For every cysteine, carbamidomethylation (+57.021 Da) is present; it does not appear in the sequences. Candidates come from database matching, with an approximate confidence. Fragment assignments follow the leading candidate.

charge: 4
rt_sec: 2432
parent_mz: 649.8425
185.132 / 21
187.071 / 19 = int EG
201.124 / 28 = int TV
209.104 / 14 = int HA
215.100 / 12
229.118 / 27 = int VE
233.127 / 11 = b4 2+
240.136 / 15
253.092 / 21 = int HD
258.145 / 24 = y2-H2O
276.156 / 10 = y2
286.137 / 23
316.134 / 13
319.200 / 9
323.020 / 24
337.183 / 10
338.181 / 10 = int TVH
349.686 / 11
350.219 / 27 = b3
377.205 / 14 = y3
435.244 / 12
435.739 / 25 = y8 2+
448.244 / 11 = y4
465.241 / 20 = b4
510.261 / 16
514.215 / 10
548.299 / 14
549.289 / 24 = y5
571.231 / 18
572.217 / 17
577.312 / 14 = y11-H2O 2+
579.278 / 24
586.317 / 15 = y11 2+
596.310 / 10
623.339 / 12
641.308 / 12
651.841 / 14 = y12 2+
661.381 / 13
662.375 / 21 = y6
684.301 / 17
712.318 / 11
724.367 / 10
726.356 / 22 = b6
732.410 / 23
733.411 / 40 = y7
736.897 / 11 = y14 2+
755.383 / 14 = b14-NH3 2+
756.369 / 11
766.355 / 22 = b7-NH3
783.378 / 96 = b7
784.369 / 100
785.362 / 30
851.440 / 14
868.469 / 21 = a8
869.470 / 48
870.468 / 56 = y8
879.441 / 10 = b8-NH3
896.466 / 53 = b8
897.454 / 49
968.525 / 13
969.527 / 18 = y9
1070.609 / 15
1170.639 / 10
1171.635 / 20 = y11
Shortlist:
- VIHDNFGIVEGLMTTVHAITATQ[+0.9840]K (near certain)
Modified residues: deamidation on Q23 | Elemental formula: C115H186N30O36S | Theoretical neutral mass: 2595.3367 Da | Backbone bonds with an ion: 16 of 23 | Observed mass: 2595.341 Da

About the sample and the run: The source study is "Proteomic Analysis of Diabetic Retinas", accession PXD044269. Sample from Mus musculus. The study asks how diabetes changes the retinal proteome and O-glycoproteome in mice. Retinas from streptozotocin-induced diabetic and vehicle-treated control mice were taken 12 weeks after injection and analysed by global GeLC-MS/MS proteomics, with a separate O-glycan enriched workflow. Experimental condition: strain: C57BL/6J; material: retina; extract: global proteome (no glycan enrichment). Protease for the digest: trypsin. Acquired on LTQ Orbitrap Velos.